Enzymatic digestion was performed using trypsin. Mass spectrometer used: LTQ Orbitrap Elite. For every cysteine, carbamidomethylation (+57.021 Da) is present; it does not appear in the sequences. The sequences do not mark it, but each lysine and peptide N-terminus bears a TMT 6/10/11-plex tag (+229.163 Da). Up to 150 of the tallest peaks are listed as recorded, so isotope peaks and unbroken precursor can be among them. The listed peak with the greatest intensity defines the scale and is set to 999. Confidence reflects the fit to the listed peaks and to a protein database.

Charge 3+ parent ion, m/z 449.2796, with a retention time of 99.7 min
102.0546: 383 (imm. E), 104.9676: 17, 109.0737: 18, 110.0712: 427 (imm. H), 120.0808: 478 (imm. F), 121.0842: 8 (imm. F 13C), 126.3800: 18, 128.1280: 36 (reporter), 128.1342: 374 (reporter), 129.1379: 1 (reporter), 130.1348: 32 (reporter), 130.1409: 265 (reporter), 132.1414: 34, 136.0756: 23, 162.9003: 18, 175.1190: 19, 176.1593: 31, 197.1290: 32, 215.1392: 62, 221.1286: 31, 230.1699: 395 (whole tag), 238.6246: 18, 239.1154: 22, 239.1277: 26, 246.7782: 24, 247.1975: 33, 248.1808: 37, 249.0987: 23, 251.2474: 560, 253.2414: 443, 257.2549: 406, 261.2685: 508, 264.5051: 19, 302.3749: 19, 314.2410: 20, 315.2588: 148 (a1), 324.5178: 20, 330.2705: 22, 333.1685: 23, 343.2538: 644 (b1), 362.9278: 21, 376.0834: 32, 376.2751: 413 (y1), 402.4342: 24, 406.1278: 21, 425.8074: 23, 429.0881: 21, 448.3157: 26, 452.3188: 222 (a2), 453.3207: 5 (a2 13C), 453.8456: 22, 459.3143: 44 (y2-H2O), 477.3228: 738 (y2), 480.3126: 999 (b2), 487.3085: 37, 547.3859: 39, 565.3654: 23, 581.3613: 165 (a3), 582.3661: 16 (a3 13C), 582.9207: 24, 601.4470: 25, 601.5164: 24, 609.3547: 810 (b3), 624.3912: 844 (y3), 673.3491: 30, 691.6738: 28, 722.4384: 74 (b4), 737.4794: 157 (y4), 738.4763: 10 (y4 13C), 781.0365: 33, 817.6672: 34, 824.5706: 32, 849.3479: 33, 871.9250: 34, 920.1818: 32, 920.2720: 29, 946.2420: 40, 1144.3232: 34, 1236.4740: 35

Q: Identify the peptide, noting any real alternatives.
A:
1. LHEIFTK - 98%